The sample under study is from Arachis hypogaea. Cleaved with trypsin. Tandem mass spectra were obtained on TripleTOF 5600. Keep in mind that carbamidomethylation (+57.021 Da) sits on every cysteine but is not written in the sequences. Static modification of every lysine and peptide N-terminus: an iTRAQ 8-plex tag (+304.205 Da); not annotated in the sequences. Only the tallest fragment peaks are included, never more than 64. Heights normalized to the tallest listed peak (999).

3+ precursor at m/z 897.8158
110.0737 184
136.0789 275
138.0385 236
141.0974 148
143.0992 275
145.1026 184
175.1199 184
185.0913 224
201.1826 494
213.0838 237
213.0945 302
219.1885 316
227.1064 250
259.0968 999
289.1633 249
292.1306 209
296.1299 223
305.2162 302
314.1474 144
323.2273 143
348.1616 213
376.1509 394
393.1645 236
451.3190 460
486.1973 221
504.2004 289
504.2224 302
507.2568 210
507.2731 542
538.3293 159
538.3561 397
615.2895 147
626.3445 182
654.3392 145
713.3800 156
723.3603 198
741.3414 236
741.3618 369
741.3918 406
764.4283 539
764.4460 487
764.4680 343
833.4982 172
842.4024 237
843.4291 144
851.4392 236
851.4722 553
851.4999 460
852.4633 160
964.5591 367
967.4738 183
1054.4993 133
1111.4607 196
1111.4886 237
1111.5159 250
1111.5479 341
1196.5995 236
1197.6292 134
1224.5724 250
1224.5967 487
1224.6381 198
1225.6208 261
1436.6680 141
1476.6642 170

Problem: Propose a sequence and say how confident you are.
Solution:
1) SDFSPESGLPDYQISPESK - confident, 99%

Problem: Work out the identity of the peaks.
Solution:
851.47	y5
507.27	b2
764.45	y4
1224.60	b9
451.32	y1
538.36	y2
376.15	PDY internal
741.36	b4
964.56	y6
1111.52	b8
723.36	b4-H2O
967.47	b6
626.34	a3
713.38	a4
654.34	b3
1436.67	b11
1054.50	b7

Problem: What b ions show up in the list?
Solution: b2, b3, b4, b6, b7, b8, b9 and b11.

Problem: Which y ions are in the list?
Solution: y1, y2, y4, y5 and y6.

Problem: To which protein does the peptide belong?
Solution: Nuclear pore complex protein NUP35 (Ahy_A02g004963, A0A445E5I6), residues 66 to 84 (not unique: other genes encoding it, 1).